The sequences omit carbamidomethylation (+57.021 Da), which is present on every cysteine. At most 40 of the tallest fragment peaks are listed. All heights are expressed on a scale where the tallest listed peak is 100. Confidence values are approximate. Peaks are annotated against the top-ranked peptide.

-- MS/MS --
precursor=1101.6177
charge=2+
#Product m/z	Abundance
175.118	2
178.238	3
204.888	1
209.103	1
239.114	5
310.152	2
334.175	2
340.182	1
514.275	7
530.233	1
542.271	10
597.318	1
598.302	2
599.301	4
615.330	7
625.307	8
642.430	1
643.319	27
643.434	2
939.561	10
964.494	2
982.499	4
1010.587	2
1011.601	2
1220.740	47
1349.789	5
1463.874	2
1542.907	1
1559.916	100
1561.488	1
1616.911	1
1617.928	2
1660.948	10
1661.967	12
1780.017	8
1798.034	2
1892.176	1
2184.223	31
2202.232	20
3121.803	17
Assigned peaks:
175.118: y1
642.430: y5
939.561: y8
1220.740: y11
1349.789: y12
1559.916: y14
1660.948: y15
1798.034: y16
334.175: b3
542.271: b5
643.319: b6
982.499: b9
1780.017: y16-18
625.307: b6-18
964.494: b9-18
514.275: a5
2202.232: prec
209.103: AH internal
239.114: HT internal
310.152: AHT internal
Call: YGLAHTPLEPLAPAELLLQR
Posterior probability: 99%
Runners-up: none
Mods: none | Chemical formula: C102H164N26O28 | Monoisotopic mass: 2201.2208 Da | Observed mass: 2201.221 Da

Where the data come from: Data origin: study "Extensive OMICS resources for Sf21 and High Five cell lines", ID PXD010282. Organisms in this study: Spodoptera frugiperda and Trichoplusia ni. Experimental condition: strain: High Five; material: cells; extract: tryptic peptides, high pH reversed-phase prefractionated; method: MaxQuant Andromeda peak list, HCD FTMS. Digestion was done with trypsin. Peaks come from MaxQuant's processed lists, in which most multiply charged fragments are given as 1+.